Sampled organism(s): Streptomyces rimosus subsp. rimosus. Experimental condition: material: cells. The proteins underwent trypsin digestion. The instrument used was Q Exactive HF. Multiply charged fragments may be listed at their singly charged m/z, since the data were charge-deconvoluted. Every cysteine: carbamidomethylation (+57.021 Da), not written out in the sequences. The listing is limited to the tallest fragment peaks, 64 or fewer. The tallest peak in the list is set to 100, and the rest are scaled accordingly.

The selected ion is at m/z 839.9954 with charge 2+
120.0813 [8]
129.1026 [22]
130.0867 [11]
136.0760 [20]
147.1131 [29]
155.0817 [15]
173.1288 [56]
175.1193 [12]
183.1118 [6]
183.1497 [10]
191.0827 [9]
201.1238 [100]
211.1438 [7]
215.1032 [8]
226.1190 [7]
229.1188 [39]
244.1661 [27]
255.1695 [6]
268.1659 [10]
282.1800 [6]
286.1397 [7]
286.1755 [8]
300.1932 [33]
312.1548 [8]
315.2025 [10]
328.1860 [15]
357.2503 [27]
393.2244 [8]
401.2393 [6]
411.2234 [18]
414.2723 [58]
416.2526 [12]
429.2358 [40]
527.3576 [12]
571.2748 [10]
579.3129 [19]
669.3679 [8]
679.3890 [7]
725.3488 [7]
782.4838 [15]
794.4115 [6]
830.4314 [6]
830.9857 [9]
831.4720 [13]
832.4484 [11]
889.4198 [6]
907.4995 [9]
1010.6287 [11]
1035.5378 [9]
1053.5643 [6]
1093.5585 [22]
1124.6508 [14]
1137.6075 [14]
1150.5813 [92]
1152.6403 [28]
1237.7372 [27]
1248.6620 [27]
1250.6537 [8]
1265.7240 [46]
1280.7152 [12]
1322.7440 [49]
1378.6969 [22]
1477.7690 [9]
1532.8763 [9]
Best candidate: DVLGQRPSLSVIGPLK, high
Monoisotopic mass: 1677.9778 Da; Backbone bonds with an ion: 9 of 15; Source protein: Protease 3 (ptrA2, A0ABY3YWZ9); Position in protein: 432-447; Measured neutral mass: 1677.976 Da; Stretches of unproven order: G4-R6, P7-S10, P14-L15
Annotated peaks: y1-18 129.1026 | y1-17 130.0867 | y1 147.1131 | b2 215.1032 | int IGP 268.1659 | a3 300.1932 | b3 328.1860 | y3 357.2503 | y4 414.2723 | y5 527.3576 | b6 669.3679 | y15^2 782.4838 | prec-18^2 830.9857 | y10 1010.6287 | b10 1053.5643 | a11 1124.6508 | b11 1152.6403 | a12 1237.7372 | b12 1265.7240 | b13 1322.7440 | b15 1532.8763